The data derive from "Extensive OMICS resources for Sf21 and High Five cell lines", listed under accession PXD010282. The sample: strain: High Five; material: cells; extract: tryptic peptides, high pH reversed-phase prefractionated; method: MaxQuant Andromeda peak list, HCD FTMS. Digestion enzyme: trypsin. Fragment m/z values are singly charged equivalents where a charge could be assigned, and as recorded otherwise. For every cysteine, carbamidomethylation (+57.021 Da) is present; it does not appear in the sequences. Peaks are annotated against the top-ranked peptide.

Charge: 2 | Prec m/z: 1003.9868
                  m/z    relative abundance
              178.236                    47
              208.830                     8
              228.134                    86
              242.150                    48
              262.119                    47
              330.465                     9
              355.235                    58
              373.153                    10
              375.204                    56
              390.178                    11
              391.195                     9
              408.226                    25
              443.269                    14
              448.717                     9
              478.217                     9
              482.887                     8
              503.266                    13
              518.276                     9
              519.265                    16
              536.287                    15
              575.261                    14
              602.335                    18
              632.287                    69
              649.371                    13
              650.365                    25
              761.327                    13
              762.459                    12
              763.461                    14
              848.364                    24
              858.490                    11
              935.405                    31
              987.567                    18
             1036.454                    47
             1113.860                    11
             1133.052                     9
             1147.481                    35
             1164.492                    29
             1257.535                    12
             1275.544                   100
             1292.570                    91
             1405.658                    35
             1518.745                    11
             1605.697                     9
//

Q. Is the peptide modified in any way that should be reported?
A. No.

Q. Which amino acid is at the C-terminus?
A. Lysine, i.e. K.

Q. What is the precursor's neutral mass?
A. Using (m/z − 1.00728) × 2, the mass is 2005.959 Da.

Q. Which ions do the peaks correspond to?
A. b2 at 228.134, internal-IQ at 242.150, internal-FN at 262.119, internal-LIQ at 355.235, b3 at 375.204, internal-QFN at 390.178, y4 at 478.217, internal-QFNL at 503.266, y5 at 575.261, b5 at 602.335, y6 at 632.287, y7 at 761.327, y8 at 848.364, y9 at 935.405, y10 at 1036.454, y11-NH3 at 1147.481, y11 at 1164.492, y12-NH3 at 1275.544, y12 at 1292.570, y13 at 1405.658, y14 at 1518.745

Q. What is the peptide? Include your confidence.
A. VQFNLIQQTSSEGPSDEK [secure, 99%]

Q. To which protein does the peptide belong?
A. Synembryn-A isoform X1 (LOC113508191, A0A7E5X3J2, Trichoplusia ni), residues 245 to 262.

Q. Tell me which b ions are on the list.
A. b2, b3 and b5.

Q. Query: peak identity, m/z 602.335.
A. m/z 602.335: b5, the first 5 residues (VQFNL), charge 1+.